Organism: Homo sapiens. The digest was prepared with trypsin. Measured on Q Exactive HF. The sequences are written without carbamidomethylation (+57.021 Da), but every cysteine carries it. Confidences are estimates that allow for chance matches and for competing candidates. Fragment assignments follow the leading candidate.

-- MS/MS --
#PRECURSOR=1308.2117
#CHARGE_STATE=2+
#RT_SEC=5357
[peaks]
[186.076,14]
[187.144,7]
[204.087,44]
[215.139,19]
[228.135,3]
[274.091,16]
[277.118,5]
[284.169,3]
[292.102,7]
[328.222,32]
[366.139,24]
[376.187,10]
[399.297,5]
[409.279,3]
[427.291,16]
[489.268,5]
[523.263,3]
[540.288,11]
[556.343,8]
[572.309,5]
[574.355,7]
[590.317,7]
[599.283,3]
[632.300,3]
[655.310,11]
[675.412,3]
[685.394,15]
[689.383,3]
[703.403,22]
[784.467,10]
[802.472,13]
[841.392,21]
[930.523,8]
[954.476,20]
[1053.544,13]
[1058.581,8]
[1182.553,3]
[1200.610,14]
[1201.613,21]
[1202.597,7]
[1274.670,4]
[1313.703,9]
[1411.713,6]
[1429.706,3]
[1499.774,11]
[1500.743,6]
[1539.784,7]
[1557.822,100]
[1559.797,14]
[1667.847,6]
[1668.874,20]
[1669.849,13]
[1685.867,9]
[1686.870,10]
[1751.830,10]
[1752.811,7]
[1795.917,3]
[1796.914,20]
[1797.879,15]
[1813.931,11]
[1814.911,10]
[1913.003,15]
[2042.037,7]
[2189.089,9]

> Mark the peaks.
- 284.169: y2
- 540.288: y4
- 655.310: y5
- 841.392: y6
- 954.476: y7
- 1053.544: y8
- 1200.610: y9
- 1313.703: y10
- 1557.822: y12
- 1685.867: y13
- 1813.931: y14
- 1913.003: y15
- 2042.037: y16
- 2189.089: y17
- 215.139: b2
- 328.222: b3
- 427.291: b4
- 574.355: b5
- 703.403: b6
- 802.472: b7
- 930.523: b8
- 1058.581: b9
- 523.263: y4-NH3
- 1539.784: y12-H2O
- 1667.847: y13-H2O
- 1668.874: y13-NH3
- 1795.917: y14-H2O
- 1796.914: y14-NH3
- 409.279: b4-H2O
- 556.343: b5-H2O
- 685.394: b6-H2O
- 784.467: b7-H2O
- 187.144: a2
- 399.297: a4
- 228.135: int. VQ
- 277.118: int. FE
- 376.187: int. VFE
- 489.268: int. LVFE
- 1201.613: y9 13C
- 1686.870: y13 13C

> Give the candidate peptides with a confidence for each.
TLLVFEVQQPFLFVLWDQQHK
Probability correct: 99%

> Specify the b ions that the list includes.
b2, b3, b4, b5, b6, b7, b8 and b9.

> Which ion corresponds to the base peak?
m/z: 1557.822 | Ion: y12 | Description: the last 12 residues (PFLFVLWDQQHK), charge 1+

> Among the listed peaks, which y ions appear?
y2, y4, y5, y6, y7, y8, y9, y10, y12, y13, y14, y15, y16 and y17.

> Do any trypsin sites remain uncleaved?
No missed cleavages.